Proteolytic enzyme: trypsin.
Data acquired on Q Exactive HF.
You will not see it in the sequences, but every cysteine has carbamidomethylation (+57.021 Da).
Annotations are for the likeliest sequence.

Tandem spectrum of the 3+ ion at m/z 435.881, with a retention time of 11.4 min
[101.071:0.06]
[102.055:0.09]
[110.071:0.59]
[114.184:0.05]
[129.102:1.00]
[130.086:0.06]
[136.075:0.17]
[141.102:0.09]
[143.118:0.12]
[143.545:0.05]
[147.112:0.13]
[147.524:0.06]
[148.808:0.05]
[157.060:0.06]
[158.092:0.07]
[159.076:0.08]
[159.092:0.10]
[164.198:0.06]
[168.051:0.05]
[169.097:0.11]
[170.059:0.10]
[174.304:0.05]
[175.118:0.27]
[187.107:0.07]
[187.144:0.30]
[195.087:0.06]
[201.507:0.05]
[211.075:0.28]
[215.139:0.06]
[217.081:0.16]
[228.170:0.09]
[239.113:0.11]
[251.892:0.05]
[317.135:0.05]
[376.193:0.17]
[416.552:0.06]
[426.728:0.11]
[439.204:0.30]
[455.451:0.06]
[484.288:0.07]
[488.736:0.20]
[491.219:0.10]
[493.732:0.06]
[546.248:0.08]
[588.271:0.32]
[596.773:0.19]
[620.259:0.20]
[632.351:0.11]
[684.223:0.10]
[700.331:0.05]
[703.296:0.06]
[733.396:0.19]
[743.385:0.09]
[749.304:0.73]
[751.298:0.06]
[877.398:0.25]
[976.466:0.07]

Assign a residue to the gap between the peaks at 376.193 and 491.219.
With a residue mass of 115.027, aspartate (D) matches the gap of 115.026.

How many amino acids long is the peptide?
Number of residues: 11.

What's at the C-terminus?
Arginine, i.e. R.

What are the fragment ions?
- 175.12: y1 +R
- 376.19: y3 +SN
- 491.22: y4 +D
- 620.26: y5 +E
- 749.30: y6 +E
- 877.40: y7 +K
- 439.20: y7²⁺
- 976.47: y8 +V
- 488.74: y8²⁺
- 546.25: y9²⁺ +D
- 596.77: y10²⁺ +T
- 215.14: b2 +IT
- 158.09: y1-NH3
- 187.14: a2
- 102.06: Imm-E

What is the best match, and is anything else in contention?
ITDVKEEDSNR 0.99